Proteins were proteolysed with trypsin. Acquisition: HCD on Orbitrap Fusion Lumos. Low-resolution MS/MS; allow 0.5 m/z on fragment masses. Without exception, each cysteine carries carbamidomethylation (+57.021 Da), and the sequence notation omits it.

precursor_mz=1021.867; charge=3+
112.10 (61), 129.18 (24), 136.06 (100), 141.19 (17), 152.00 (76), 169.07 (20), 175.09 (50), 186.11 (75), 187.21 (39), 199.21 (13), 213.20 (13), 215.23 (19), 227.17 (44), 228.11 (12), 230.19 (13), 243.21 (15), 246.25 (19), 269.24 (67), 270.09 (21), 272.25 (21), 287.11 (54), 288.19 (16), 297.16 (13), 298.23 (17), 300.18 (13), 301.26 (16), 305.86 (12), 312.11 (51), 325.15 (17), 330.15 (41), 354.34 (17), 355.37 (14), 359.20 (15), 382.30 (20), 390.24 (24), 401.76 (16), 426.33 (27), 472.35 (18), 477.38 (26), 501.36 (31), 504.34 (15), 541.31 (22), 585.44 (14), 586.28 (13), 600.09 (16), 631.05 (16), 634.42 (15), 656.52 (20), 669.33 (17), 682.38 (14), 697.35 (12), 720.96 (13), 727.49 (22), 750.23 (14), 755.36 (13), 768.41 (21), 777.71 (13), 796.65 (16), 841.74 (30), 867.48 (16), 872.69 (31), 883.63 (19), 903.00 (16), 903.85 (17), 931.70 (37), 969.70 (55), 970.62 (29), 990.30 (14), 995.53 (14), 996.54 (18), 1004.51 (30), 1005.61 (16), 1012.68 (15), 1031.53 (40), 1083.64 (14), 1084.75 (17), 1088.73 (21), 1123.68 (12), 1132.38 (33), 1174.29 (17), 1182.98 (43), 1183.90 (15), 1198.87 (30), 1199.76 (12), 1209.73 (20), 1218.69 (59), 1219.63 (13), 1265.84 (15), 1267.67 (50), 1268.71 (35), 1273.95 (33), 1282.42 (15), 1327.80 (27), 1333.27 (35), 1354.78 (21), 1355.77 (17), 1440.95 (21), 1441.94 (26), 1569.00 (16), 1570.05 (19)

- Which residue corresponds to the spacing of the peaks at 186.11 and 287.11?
  A residue mass of 101.05, that of threonine (T), matches the observed gap of 101.00.

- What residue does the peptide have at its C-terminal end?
  R, that is, arginine.

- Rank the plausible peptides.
  GQTLTQATSDAQGHVQLENDKNAALLLAR
Probability: 0.99

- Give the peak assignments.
  169.07 [b2-NH3+]; 175.09 [y1+]; 186.11 [b2+]; 246.25 [y2+]; 269.24 [b3-H2O+]; 287.11 [b3+]; 359.20 [y3+]; 382.30 [b4-H2O+]; 472.35 [y4+]; 501.36 [b5+]; 585.44 [y5+]; 600.09 [y11++]; 656.52 [y6+]; 727.49 [y7+]; 755.36 [y21+++]; 841.74 [y8+]; 931.70 [y17++]; 969.70 [y9+]; 970.62 [y9+ isotope]; 995.53 [y18++]; 1031.53 [y19++]; 1084.75 [y10+]; 1088.73 [y20++]; 1132.38 [y21++]; 1182.98 [y22++]; 1198.87 [y11+]; 1199.76 [y11+ isotope]; 1282.42 [y24++]; 1327.80 [y12+]; 1440.95 [y13+]; 1569.00 [y14+]; 1570.05 [y14+ isotope]